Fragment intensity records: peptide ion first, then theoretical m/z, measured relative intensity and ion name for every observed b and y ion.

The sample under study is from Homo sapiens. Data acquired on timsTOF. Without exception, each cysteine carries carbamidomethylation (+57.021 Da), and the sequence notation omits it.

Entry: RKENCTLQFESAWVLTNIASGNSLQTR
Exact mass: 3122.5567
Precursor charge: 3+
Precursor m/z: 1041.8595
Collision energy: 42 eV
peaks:
404.225 ... 100% <y3>
604.341 ... 53% <y5>
631.328 ... 61% <y12++>
718.384 ... 59% <y6>
737.405 ... 62% <y14++>
775.406 ... 45% <y7>
825.888 ... 69% <b13++>
862.438 ... 22% <y8>
875.422 ... 98% <b14++>
931.965 ... 64% <b15++>
933.475 ... 82% <y9>
982.488 ... 93% <b16++>
1030.510 ... 41% <b8>
1039.510 ... 66% <b17++>
1046.559 ... 35% <y10>
1047.534 ... 61% <y19++>
1096.052 ... 79% <b18++>
1131.570 ... 46% <b19++>
1160.602 ... 91% <y11>
1261.650 ... 56% <y12>
1374.734 ... 64% <y13>
1473.802 ... 45% <y14>
1650.769 ... 26% <b13>

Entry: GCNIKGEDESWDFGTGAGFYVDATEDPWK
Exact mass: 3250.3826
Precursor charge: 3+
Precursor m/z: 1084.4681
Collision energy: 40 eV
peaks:
430.245 ... 44% <y3>
545.272 ... 30% <y4>
674.314 ... 100% <y5>
759.345 ... 29% <b7>
775.362 ... 46% <y6>
778.357 ... 50% <y14++>
846.399 ... 6% <y7>
877.360 ... 68% <b16++>
912.878 ... 52% <b17++>
961.426 ... 28% <y8>
1060.495 ... 37% <y9>
1096.455 ... 41% <b20++>
1370.626 ... 39% <y11>
1391.553 ... 26% <b12>

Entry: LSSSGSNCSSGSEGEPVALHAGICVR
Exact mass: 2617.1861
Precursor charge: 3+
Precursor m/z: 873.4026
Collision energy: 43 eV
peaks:
406.713 ... 67% <y7++>
432.209 ... 62% <b5>
463.255 ... 100% <y8++>
498.774 ... 55% <y9++>
519.241 ... 45% <b6>
596.835 ... 98% <y11++>
604.324 ... 46% <y5>
633.284 ... 58% <b7>
675.361 ... 73% <y6>
689.867 ... 68% <y13++>
793.315 ... 15% <b8>
797.904 ... 58% <y15++>
812.420 ... 48% <y7>
826.415 ... 35% <y16++>
880.346 ... 38% <b9>
913.447 ... 75% <y18++>
925.504 ... 44% <y8>
967.379 ... 37% <b10>
996.541 ... 27% <y9>
1050.484 ... 77% <y20++>
1094.000 ... 14% <y21++>
1095.609 ... 41% <y10>
1166.026 ... 44% <y23++>
1192.662 ... 8% <y11>
1378.726 ... 53% <y13>

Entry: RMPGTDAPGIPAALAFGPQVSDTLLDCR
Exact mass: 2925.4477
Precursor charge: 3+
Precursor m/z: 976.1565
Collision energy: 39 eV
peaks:
450.177 ... 84% <y3>
543.271 ... 46% <b5>
563.261 ... 24% <y4>
582.795 ... 37% <b12++>
618.314 ... 58% <b13++>
652.319 ... 66% <y11++>
674.856 ... 37% <b14++>
676.345 ... 58% <y5>
680.830 ... 49% <y12++>
710.374 ... 68% <b15++>
729.335 ... 78% <b7>
754.364 ... 25% <y13++>
783.909 ... 100% <b16++>
789.883 ... 39% <y14++>
812.419 ... 98% <b17++>
892.419 ... 39% <y7>
965.988 ... 42% <y18++>
974.509 ... 49% <b20++>
979.451 ... 46% <y8>
996.493 ... 62% <b10>
1078.520 ... 27% <y9>
1164.583 ... 15% <b12>
1239.146 ... 31% <b25++>
1303.631 ... 29% <y11>
1348.704 ... 64% <b14>
1360.653 ... 16% <y12>
1419.741 ... 30% <b15>

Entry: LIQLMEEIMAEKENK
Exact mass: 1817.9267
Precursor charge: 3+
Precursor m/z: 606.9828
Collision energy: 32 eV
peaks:
227.175 ... 53% <b2>
261.156 ... 22% <y2>
355.234 ... 42% <b3>
390.198 ... 49% <y3>
425.210 ... 27% <y7++>
518.293 ... 26% <y4>
546.274 ... 29% <y9++>
610.795 ... 41% <y10++>
647.336 ... 42% <y5>
676.315 ... 58% <y11++>
718.373 ... 59% <y6>
728.401 ... 12% <b6>
732.857 ... 37% <y12++>
796.887 ... 29% <y13++>
849.413 ... 100% <y7>
853.429 ... 38% <y14++>
857.444 ... 25% <b7>
962.498 ... 16% <y8>
1091.540 ... 20% <y9>
1220.583 ... 19% <y10>
1351.623 ... 37% <y11>

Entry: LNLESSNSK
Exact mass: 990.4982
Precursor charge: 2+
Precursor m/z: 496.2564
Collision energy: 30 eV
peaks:
234.145 ... 88% <y2>
348.188 ... 64% <y3>
435.220 ... 60% <y4>
522.252 ... 100% <y5>
651.294 ... 95% <y6>
764.378 ... 43% <y7>
845.400 ... 17% <b8>
878.421 ... 48% <y8>

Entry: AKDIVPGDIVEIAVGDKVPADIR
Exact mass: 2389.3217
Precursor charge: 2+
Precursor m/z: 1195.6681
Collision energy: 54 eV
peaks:
527.319 ... 52% <b5>
571.320 ... 100% <y5>
670.388 ... 61% <y6>
796.420 ... 61% <b8>
798.483 ... 9% <y7>
970.532 ... 27% <y9>
1137.615 ... 66% <b11>
1140.637 ... 91% <y11>
1250.699 ... 35% <b12>
1321.736 ... 57% <b13>
1594.916 ... 43% <y15>

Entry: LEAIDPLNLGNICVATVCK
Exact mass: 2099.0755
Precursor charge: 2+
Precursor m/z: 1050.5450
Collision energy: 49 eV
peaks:
243.134 ... 61% <b2>
307.143 ... 100% <y2>
542.282 ... 57% <b5>
578.297 ... 93% <y5>
837.396 ... 63% <y7>
866.462 ... 62% <b8>
979.546 ... 26% <b9>
1036.567 ... 74% <b10>
1121.544 ... 29% <y10>
1234.628 ... 67% <y11>
1263.694 ... 12% <b12>

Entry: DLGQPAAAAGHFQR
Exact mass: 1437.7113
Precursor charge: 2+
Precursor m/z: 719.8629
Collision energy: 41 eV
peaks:
229.118 ... 68% <b2>
286.140 ... 26% <b3>
414.198 ... 46% <b4>
450.246 ... 49% <y3>
511.251 ... 51% <b5>
587.305 ... 83% <y4>
644.326 ... 70% <y5>
653.325 ... 61% <b7>
715.363 ... 58% <y6>
786.401 ... 89% <y7>
795.400 ... 87% <b9>
857.438 ... 45% <y8>
928.475 ... 65% <y9>
1025.528 ... 100% <y10>
1210.608 ... 22% <y12>